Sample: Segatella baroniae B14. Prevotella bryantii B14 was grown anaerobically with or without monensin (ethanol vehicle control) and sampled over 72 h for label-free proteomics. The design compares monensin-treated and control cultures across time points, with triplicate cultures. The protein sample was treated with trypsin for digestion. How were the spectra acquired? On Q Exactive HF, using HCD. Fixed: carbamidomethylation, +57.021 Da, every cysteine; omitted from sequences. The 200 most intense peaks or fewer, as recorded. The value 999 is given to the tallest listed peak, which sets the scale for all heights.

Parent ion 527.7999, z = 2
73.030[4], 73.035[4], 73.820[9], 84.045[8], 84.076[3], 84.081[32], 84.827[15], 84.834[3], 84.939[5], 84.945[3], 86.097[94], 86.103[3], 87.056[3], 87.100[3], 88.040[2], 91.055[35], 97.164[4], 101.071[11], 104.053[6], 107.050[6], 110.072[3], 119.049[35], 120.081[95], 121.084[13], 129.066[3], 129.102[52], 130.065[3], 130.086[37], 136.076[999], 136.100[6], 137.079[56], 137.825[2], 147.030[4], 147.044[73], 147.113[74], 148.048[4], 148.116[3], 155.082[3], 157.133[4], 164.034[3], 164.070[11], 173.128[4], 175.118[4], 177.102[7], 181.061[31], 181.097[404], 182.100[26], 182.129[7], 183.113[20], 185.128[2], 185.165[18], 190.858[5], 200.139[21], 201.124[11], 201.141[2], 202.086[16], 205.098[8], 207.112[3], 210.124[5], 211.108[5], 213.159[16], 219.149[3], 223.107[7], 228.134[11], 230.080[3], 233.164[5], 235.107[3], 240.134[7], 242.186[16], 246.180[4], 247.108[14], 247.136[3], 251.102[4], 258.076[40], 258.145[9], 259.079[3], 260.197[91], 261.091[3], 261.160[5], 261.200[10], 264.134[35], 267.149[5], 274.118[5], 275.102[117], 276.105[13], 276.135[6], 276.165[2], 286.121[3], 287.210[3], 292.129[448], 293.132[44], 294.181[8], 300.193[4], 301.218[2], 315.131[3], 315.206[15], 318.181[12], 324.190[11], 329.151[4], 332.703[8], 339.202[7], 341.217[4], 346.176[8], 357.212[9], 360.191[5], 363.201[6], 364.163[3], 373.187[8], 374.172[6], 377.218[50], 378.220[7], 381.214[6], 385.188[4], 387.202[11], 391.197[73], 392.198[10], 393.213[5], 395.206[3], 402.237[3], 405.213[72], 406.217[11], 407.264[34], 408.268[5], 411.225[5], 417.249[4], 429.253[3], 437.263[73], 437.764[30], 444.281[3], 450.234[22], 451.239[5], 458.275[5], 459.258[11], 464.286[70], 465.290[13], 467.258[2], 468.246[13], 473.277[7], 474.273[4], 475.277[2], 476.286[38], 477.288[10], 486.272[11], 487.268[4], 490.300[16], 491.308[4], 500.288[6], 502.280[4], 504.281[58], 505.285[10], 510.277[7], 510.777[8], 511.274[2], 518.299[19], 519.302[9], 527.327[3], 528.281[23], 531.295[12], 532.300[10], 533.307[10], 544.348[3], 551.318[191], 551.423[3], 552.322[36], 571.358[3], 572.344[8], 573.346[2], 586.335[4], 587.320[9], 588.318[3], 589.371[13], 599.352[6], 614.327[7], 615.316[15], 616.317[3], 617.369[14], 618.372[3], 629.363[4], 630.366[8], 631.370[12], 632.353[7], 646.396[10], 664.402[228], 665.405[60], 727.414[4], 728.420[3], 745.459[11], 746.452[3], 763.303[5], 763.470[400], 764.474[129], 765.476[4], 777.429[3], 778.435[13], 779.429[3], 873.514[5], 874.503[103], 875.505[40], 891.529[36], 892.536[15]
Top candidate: YQVLSGFLK (prob. 99%)
Formula: C51H79N11O13 | Precursor error: -0.6 ppm | Explained intensity: 75% | Precursor neutral mass: 1053.585 Da | Residues whose order the peaks leave open: none
Annotated peaks: immonium Q-NH3 at 84.05, immonium K-NH3 at 84.08, immonium L/I at 86.10, immonium L/I iso1 at 87.10, immonium Q at 101.07, immonium F at 120.08, immonium F iso1 at 121.08, y1-H2O at 129.10, y1-NH3 at 130.09, immonium Y at 136.08, immonium Y iso1 at 137.08, y1 at 147.11, y1 iso1 at 148.12, internal LS-CO at 173.13, internal GF-CO at 177.10, internal LS-H2O at 183.11, internal VL-CO at 185.17, internal QV-CO at 200.14, internal LS at 201.12, internal QV-CO iso1 at 201.14, internal GF at 205.10, internal VL at 213.16, internal QV at 228.13, internal FL-CO at 233.16, internal LSG-H2O at 240.13, y2-H2O at 242.19, internal LSG at 258.15, y2 at 260.20, internal FL at 261.16, y2 iso1 at 261.20, a2 at 264.13, b2-H2O at 274.12, b2-NH3 at 275.10, b2-NH3 iso1 at 276.11, y5^2 at 276.17, b2 at 292.13, b2 iso1 at 293.13, internal VLS at 300.19, internal GFL at 318.18, y6-NH3^2 at 324.19, y6^2 at 332.70, internal QVL at 341.22, internal VLSG at 357.21, a3 at 363.20, b3-H2O at 373.19, b3-NH3 at 374.17, b3 at 391.20, b3 iso1 at 392.20, internal LSGF at 405.21, internal LSGF iso1 at 406.22, y3 at 407.26, y3 iso1 at 408.27, y8-H2O^2 at 437.26, y8-H2O^2 iso1 at 437.76, y4 at 464.29, y4 iso1 at 465.29, a4 at 476.29, a4 iso1 at 477.29, b4-H2O at 486.27, b4 at 504.28, b4 iso1 at 505.29, y5 at 551.32, y5 iso1 at 552.32, y6-H2O at 646.40, y6 at 664.40, y6 iso1 at 665.41, y7-H2O at 745.46, y7 at 763.47, y7 iso1 at 764.47, y7 iso2 at 765.48, y8-H2O at 873.51, y8-NH3 at 874.50, y8-NH3 iso1 at 875.51, y8 at 891.53, y8 iso1 at 892.54
Probable second peptide in the scan: AGFFVGPMVK/2 at m/z 526.78, with b2 at 129.07, y2 at 246.18, b3 at 276.14, y3 at 377.22, y4 at 474.27, y5 at 531.30, y6 at 630.37, y7 at 777.43